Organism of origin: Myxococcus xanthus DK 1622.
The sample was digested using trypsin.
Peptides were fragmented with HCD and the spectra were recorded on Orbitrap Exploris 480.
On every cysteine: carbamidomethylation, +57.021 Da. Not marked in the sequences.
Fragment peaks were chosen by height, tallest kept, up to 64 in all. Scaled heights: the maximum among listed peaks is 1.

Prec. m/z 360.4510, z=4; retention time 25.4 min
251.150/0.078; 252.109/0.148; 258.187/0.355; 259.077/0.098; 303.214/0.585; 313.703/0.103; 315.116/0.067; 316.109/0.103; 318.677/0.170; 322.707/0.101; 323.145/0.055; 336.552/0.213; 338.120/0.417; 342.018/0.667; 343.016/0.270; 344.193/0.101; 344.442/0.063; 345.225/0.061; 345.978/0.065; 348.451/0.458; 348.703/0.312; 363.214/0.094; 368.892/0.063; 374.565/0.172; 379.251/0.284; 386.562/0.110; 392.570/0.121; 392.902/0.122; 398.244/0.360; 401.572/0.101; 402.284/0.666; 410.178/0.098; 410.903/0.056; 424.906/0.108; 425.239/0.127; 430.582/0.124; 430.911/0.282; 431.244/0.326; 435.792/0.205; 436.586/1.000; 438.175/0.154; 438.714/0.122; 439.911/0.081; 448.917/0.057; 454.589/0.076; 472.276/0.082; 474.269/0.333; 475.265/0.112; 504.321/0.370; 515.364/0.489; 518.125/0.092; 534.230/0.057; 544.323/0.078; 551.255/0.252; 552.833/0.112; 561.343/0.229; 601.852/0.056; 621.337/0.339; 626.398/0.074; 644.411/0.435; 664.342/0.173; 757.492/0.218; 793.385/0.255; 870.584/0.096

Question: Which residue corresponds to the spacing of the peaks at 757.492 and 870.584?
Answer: The gap is 113.092, which matches leucine or isoleucine (L/I), residue mass 113.084.

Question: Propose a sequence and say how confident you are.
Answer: MDANHLLELVKR - 0.99

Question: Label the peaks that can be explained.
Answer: {"y11 3+": 436.586, "y3": 402.284, "y2": 303.214, "y4": 515.364, "y5": 644.411, "y8 2+": 504.321, "y10 3+": 398.244, "y4 2+": 258.187, "y6 2+": 379.251, "y9 2+": 561.343, "y6": 757.492, "y8 3+": 336.552, "y7 2+": 435.792, "y9 3+": 374.565, "int. DANH": 438.175, "int. NH": 252.109, "y9-NH3 2+": 552.833, "y5-H2O 2+": 313.703, "y5 2+": 322.707, "y7": 870.584, "int. HL": 251.150, "y5-H2O": 626.398, "int. ANH": 323.145}